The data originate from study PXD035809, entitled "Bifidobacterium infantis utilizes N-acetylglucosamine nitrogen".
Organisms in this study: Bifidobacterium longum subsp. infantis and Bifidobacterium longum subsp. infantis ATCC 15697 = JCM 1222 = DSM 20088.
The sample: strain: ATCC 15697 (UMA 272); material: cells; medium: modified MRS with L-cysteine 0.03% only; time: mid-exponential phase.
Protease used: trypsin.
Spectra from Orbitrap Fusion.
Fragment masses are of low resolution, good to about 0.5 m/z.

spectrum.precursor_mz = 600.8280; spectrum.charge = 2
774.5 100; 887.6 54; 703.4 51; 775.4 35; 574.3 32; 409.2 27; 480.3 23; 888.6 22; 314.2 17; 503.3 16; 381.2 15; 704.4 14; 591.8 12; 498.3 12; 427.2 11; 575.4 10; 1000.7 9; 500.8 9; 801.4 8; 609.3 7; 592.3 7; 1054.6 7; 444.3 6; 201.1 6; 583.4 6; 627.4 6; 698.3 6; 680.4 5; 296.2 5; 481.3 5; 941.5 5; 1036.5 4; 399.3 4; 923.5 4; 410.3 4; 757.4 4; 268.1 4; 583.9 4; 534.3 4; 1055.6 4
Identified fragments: {"503.3": "y4", "574.3": "y5", "703.4": "y6", "774.5": "y7", "887.6": "y8", "444.3": "y8++", "1000.7": "y9", "500.8": "y9++", "201.1": "b2", "314.2": "b3", "427.2": "b4", "498.3": "b5", "627.4": "b6", "698.3": "b7", "941.5": "b9", "757.4": "y7-NH3", "296.2": "b3-H2O", "409.2": "b4-H2O", "480.3": "b5-H2O", "609.3": "b6-H2O", "680.4": "b7-H2O", "923.5": "b9-H2O", "1036.5": "b10-H2O", "399.3": "a4", "591.8": "parent-H2O++", "481.3": "b5-H2O M+1", "575.4": "y5 M+1", "704.4": "y6 M+1", "775.4": "y7 M+1", "888.6": "y8 M+1"}
ID: EAIIAEANELK
Estimated probability: 0.99
Next best: none close
Mods: none; Elemental formula: C52H89N13O19; Calculated monoisotopic mass: 1199.6398 Da; Mass error: +1.4 ppm; Intensity explained: 90%; Bonds covered: 7 of 10; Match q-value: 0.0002; Taxon: Bifidobacterium longum; Order taken from the database: E1-A2, N8-E9, L10-K11